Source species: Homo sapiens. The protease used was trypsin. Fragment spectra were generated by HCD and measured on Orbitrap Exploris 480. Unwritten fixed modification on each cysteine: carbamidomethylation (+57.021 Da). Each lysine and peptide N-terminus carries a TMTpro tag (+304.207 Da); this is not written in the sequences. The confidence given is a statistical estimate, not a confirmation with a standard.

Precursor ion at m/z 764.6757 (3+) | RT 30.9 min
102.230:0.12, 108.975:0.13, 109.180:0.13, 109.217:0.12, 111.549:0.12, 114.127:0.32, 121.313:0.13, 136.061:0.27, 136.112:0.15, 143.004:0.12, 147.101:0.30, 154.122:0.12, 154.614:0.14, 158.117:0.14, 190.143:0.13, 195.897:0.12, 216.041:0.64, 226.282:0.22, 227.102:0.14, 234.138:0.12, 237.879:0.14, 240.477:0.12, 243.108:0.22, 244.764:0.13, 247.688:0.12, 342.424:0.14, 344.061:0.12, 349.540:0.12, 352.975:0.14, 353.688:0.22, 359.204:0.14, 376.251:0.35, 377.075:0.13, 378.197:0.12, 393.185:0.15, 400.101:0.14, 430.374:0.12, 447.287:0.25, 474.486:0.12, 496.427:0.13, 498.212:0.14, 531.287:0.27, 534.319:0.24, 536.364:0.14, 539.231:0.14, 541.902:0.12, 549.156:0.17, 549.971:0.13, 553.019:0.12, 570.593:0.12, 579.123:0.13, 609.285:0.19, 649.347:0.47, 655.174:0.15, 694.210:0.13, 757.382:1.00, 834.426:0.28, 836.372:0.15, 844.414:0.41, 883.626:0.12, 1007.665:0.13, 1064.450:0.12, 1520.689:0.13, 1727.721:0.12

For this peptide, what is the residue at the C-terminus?
R = arginine.

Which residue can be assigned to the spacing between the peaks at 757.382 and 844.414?
The two peaks differ by 87.032; this matches serine (S), residue mass 87.032.

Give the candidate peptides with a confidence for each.
AASDGQY[Phospho]ENQSPEATSPR (confidence 0.99)

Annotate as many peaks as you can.
359.20: y3, 531.29: y5, 757.38: y7, 844.41: y8, 376.25: b1, 447.29: b2, 534.32: b3, 649.35: b4, 834.43: b6, 216.04: Y(ph) immonium